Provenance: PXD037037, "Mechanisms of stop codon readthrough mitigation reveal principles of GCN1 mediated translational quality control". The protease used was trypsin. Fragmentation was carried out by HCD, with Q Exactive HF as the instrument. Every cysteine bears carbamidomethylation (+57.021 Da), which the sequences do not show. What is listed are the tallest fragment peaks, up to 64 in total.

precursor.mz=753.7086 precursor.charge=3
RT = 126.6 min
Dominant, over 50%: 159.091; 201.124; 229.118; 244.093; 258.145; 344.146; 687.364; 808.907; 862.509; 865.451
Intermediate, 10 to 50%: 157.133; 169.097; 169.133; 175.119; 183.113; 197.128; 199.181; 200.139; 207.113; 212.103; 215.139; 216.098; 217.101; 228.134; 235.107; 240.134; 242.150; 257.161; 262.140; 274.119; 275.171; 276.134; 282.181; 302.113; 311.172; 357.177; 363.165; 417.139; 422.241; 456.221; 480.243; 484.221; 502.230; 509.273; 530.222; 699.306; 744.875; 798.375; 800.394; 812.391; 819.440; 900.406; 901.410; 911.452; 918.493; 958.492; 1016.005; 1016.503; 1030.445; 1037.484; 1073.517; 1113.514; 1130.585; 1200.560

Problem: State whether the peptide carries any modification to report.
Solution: No modification to report.

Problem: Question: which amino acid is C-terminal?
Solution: Lysine [K].

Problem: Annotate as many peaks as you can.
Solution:
  275.171 y2 +QK
  422.241 y3 +F
  509.273 y4 +S
  819.440 y7 +PNV
  1130.585 y10 +PDV
  687.364 y12^2 +SR
  744.875 y13^2 +D
  808.907 y14^2 +Q
  865.451 y15^2 +I
  958.492 y16^2 +W
  1016.005 y17^2 +D
  1073.517 y18^2 +D
  229.118 b2 +LD
  344.146 b3 +D
  530.222 b4 +W
  257.161 y2-H2O
  258.145 y2-NH3
  1016.503 y9-NH3
  800.394 y14-NH3^2
  201.124 a2
  502.230 a4
  169.133 int VP-CO
  197.128 int VP
  207.113 int SF-CO
  212.103 int PN
  216.098 int QD-CO
  235.107 int SF
  242.150 int IQ
  244.093 int QD
  274.119 int DW-CO
  276.134 int FQ
  302.113 int DW
  311.172 int VPN
  357.177 int IQD
  363.165 int SFQ
  417.139 int DDW
  456.221 int DSRP
  159.091 immonium W

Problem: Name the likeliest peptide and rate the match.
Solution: LDDWIQDSRPDVPNVSFQK
Assignment confidence: 99%

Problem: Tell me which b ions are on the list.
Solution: b2, b3 and b4.

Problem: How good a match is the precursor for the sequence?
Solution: Referenced to the computed m/z of 753.7062, the error is +3.2 ppm.